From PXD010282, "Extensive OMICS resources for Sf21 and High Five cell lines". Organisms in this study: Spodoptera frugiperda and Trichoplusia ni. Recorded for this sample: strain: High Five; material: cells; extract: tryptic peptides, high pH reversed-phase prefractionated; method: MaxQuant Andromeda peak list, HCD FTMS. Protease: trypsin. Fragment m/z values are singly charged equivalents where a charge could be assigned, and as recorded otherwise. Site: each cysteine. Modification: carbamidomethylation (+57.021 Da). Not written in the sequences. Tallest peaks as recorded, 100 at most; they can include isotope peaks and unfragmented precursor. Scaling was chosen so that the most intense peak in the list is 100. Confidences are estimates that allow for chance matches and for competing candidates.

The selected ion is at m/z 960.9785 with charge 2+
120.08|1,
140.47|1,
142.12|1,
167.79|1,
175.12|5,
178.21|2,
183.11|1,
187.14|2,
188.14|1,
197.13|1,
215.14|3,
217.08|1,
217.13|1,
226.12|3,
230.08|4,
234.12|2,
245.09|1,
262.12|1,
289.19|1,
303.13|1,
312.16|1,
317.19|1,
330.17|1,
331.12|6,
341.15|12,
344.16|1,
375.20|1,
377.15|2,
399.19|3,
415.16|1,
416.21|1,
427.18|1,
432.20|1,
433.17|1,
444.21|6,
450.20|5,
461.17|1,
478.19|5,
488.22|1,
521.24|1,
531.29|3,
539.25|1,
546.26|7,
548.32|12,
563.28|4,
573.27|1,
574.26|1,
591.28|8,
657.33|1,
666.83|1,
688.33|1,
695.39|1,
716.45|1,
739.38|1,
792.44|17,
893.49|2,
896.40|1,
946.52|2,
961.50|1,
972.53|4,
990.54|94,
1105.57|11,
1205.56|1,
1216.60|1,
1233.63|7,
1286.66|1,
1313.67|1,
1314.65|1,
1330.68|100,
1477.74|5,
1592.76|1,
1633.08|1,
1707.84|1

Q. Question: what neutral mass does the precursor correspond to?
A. It comes to 1919.942 Da, via (m/z − 1.00728) × 2.

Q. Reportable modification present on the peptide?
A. None.

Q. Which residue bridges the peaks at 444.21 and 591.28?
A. The observed gap, 147.07, agrees with the residue mass of phenylalanine (F), 147.07.

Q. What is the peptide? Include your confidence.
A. ITDNFPQDPTPFPYLR, probability 0.99

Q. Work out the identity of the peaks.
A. 175.12 (y1), 548.32 (y4), 695.39 (y5), 792.44 (y6), 893.49 (y7), 990.54 (y8), 1105.57 (y9), 1233.63 (y10), 1330.68 (y11), 1477.74 (y12), 739.38 (y12++), 215.14 (b2), 444.21 (b4), 591.28 (b5), 688.33 (b6), 531.29 (y4-NH3), 972.53 (y8-H2O), 1216.60 (y10-NH3), 657.33 (y11-NH3++), 197.13 (b2-H2O), 312.16 (b3-H2O), 427.18 (b4-NH3), 573.27 (b5-H2O), 187.14 (a2), 416.21 (a4), 563.28 (a5), 217.08 (int. TD), 226.12 (int. PQ), 230.08 (int. DN), 234.12 (int. NF-CO), 262.12 (int. NF), 331.12 (int. TDN), 341.15 (int. PQD), 377.15 (int. DNF), 478.19 (int. TDNF), 488.22 (int. FPQD), 539.25 (int. PQDPT), 120.08 (Imm-F), 188.14 (a2 iso1)

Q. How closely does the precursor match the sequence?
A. A theoretical m/z of 960.9782 puts the error at +0.4 ppm.